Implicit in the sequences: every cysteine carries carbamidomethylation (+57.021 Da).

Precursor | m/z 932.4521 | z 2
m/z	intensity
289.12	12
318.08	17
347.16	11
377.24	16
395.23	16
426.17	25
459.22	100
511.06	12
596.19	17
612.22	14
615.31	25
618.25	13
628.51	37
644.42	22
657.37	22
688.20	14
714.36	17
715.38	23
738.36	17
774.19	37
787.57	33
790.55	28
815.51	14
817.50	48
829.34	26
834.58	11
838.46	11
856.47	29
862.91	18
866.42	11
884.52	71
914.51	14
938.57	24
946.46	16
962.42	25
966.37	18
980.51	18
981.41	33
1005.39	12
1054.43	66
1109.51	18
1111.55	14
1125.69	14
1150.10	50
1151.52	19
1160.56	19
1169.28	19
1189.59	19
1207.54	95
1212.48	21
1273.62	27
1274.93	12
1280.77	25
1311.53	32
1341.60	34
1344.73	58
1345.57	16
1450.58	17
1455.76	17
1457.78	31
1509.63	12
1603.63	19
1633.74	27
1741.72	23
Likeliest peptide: IFCVHGGLPQYSGGEDK
Estimated probability: 90%
Elemental formula: C82H122N22O26S
Calculated mass: 1862.8621 Da
Error: +14.8 ppm
Explained intensity: 32%
Bond coverage: 7 of 16
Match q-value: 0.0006
Protein match: Serine/threonine-protein phosphatase (CGC20_24540, A0A3S5H5F8)
Residues: 457-473
Organism: Leishmania donovani
Ion assignments: 980.51: y9, 1207.54: y12 +GGL, 1344.73: y13 +H, 1603.63: y15 +CV, 657.37: b5, 714.36: b6 +G, 884.52: b8 +GL, 981.41: b9 +P, 1109.51: b10 +Q, 738.36: y7-NH3, 962.42: y9-H2O, 1189.59: y12-H2O, 1341.60: b12-H2O, 1455.76: b14-H2O, 856.47: a8, 866.42: b8-H2O or y8-NH3, 1345.57: y13 M+1

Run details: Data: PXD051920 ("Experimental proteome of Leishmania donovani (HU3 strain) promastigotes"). Derived from Leishmania donovani. The sample: strain: HU3; material: promastigote cells; time: mid-logarithmic growth phase; medium: RPMI with 10% fetal bovine serum and hemin. Protein digestion was performed with trypsin. The instrument in this experiment was LTQ Orbitrap Velos. Fragment tolerance: 0.5 m/z.